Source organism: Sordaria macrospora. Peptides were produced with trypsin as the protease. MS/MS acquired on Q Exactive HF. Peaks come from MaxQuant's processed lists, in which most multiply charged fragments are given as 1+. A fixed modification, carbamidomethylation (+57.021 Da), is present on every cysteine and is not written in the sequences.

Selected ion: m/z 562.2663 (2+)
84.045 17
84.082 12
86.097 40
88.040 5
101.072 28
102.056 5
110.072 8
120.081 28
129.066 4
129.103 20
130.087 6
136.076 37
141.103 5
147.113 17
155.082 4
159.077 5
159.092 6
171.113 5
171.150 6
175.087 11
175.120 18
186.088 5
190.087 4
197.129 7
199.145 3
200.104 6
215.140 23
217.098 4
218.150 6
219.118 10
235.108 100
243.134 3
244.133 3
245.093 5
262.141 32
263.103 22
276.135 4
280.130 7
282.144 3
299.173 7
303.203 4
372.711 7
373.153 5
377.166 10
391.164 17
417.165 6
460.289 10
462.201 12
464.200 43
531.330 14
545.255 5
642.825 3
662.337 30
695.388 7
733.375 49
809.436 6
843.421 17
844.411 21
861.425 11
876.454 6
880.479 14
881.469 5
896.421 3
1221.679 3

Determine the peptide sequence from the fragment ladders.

The precursor at m/z 562.2663 with charge 2+ has a neutral mass of 1122.518 Da.

Beginning at water plus a proton (19.018), read the y ions from the C-terminus:
y1 147.113: +128.095 = K
y2 262.141: +115.028 = D
y3 377.166: +115.025 = D
y4 464.200: +87.034 = S
y6 662.337: +198.137 = tentatively V + V
y7 733.375: +71.038 = A
How far from the last y ion to MH+? 390.15 = a gap (residues unknown)

b series, reading in from the N-terminus, initial value a proton (1.007):
b2 263.103: +262.096 = tentatively D + F, or M + M, order unknown
b3 391.164: +128.061 = Q
b4 462.201: +71.037 = A

Together the steps give <262.096>QA<198.137>SDDK, with each open stretch written as its mass.

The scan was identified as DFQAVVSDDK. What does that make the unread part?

DF accounts for the 262.096 gap (calc. 262.095).
VV accounts for the 198.137 gap (calc. 198.137).
The peptide's calculated mass is 1122.519 Da.

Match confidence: 0.99
Interpreted peaks:
y1: 147.113
y2: 262.141
y3: 377.166
y4: 464.200
y6: 662.337
y7: 733.375
b2: 263.103
b3: 391.164
b4: 462.201
y1-H2O: 129.103
y1-NH3: 130.087
y2-H2O: 244.133
y5-H2O: 545.255
y8-H2O: 843.421
y8-NH3: 844.411
b2-H2O: 245.093
b3-H2O: 373.153
a1: 88.040
a2: 235.108
internal-AV: 171.113
internal-VV-CO: 171.150
internal-VV: 199.145
internal-QA: 200.104
internal-FQ: 276.135
internal-QAV: 299.173
internal-VSDD: 417.165
Q-NH3 immonium: 84.045
K-NH3 immonium: 84.082
Q immonium: 101.072
F immonium: 120.081